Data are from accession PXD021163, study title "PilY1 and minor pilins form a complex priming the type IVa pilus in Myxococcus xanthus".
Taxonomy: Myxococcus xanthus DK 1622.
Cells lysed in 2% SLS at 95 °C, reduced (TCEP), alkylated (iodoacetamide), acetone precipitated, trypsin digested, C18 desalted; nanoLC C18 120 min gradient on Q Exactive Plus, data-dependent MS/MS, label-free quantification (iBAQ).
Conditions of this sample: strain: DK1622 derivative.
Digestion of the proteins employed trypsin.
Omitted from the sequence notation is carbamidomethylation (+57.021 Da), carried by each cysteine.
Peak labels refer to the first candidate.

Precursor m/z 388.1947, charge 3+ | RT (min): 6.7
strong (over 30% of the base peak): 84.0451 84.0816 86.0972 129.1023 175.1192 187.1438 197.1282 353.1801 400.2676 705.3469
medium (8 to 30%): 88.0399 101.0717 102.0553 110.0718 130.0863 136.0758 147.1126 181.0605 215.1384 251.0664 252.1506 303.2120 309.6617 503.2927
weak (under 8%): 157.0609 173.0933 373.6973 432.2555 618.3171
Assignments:
175.1192 → y1 +R
303.2120 → y2 +K
432.2555 → y3 +E
503.2927 → y4 +A
252.1506 → y4²⁺
618.3171 → y5 +D
309.6617 → y5²⁺
705.3469 → y6 +S
353.1801 → y6²⁺
101.0717 → a1
187.1438 → internal TL-CO
197.1282 → internal TL-H2O
215.1384 → internal TL
84.0451 → imm E-H2O
84.0816 → imm K-NH3
86.0972 → imm L/I
88.0399 → imm D
102.0553 → imm E
Top hit: QDTLSDAEKR - 99%
Modified residues: none; Formula: C46H79N15O20; Share of listed intensity explained: 72%; Bonds covered: 6 of 9; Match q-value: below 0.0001; Source protein: Tetratricopeptide repeat protein (MXAN_0032, Q1DGA8); Taxon: Myxococcus xanthus; Order not shown by the fragments: Q1-L4